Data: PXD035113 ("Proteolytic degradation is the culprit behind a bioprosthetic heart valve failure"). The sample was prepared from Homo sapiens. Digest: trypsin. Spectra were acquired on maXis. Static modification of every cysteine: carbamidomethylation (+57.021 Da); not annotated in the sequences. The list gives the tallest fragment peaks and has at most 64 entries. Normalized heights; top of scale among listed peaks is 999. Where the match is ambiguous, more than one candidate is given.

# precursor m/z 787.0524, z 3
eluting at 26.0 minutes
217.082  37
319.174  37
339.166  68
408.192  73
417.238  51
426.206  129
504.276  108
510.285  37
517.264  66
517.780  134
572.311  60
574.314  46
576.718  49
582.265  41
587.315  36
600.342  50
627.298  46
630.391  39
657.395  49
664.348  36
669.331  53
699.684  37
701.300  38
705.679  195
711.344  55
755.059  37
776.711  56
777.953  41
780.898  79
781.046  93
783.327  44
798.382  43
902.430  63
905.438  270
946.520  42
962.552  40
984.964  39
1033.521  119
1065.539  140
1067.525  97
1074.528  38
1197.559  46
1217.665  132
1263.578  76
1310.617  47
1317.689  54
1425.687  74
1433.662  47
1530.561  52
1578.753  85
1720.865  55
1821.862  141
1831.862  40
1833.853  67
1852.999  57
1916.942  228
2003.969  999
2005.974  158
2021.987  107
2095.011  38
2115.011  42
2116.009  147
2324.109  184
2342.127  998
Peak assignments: no assignments
First choice: unknown
Precursor neutral mass: 2358.135 Da